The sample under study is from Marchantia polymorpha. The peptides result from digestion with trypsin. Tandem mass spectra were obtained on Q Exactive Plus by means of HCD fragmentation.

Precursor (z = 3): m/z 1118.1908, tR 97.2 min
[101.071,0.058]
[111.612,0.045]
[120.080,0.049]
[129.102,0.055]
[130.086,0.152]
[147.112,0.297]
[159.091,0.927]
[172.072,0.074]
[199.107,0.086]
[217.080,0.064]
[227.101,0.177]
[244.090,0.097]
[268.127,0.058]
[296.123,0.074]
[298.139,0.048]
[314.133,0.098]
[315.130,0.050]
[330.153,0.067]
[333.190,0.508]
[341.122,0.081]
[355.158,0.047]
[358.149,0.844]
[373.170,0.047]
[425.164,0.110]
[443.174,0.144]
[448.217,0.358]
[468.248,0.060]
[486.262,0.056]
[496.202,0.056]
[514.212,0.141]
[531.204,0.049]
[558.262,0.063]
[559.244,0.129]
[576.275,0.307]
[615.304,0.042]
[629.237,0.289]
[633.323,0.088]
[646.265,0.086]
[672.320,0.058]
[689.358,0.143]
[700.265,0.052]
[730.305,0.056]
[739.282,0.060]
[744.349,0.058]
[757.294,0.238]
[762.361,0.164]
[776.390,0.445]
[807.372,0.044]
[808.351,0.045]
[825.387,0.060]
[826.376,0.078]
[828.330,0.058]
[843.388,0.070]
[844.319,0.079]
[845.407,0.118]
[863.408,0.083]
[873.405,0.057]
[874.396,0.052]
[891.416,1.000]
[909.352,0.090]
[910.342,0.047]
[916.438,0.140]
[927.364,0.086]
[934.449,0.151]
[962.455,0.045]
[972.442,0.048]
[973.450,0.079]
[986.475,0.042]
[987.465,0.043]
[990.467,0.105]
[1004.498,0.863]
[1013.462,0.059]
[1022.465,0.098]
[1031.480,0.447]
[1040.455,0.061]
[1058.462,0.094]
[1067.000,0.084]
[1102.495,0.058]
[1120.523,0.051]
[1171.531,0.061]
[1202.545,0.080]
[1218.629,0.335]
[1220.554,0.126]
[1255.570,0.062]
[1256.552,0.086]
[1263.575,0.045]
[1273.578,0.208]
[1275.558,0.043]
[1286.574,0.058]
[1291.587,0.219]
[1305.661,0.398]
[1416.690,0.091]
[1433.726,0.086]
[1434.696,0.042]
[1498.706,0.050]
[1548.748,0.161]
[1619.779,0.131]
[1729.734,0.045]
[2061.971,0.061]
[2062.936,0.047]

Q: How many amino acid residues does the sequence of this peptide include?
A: It contains 30 residues.

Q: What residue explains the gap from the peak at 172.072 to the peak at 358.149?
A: Taking the difference yields 186.077, in agreement with tryptophan (W), residue mass 186.079.

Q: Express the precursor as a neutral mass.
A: By the relation M = (m/z − 1.00728) × 3, M is 3351.551 Da.

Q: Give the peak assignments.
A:
y1+ +K: 147.11
y2+ +W: 333.19
y3+ +D: 448.22
y4+ +Q: 576.28
y5+ +L: 689.36
y6+ +S: 776.39
y7+ +D: 891.42
y8+ +I: 1004.50
y10+ +TL: 1218.63
y11+ +S: 1305.66
y12+ +Q: 1433.73
y13+ +D: 1548.75
y14+ +A: 1619.78
y18++: 1031.48
y19++ +A: 1067.00
y22++ +FET: 1255.57
b2+ +NG: 172.07
b3+ +W: 358.15
b7+: 730.31
b8+ +L: 843.39
b9+ +F: 990.47
b11+ +ET: 1220.55
b12+ +A: 1291.59
y1-H2O+: 129.10
y1-NH3+: 130.09
y4-H2O+: 558.26
y4-NH3+: 559.24
y7-H2O+: 873.41
y7-NH3+: 874.40
y8-NH3+: 987.47
y12-NH3+: 1416.69
y18-H2O++: 1022.47
b3-NH3+: 341.12
b8-H2O+: 825.39
b8-NH3+: 826.38
b11-H2O+: 1202.55
b12-H2O+: 1273.58
a3+: 330.15
int PT: 199.11
int ES: 217.08
int PE: 227.10
int DQ: 244.09
int PES-H2O: 296.12
int APE: 298.14
int PES: 314.13
int ADQ: 315.13
int PTSS: 373.17
int PESE: 443.17
int PESEA: 514.21
int PESEAD: 629.24
int PTSSLF: 633.32
Q immonium: 101.07
F immonium: 120.08
W immonium: 159.09

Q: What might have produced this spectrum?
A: {"NGWPTSSLFETAPESEADQSTLIDSLQDWK": "99%"}

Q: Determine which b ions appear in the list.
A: b2, b3, b7, b8, b9, b11 and b12.

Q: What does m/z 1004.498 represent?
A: m/z 1004.498 is y8+: the last 8 residues (IDSLQDWK), charge 1+.

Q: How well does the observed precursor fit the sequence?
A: Expected m/z 1118.1879; deviation +2.6 ppm.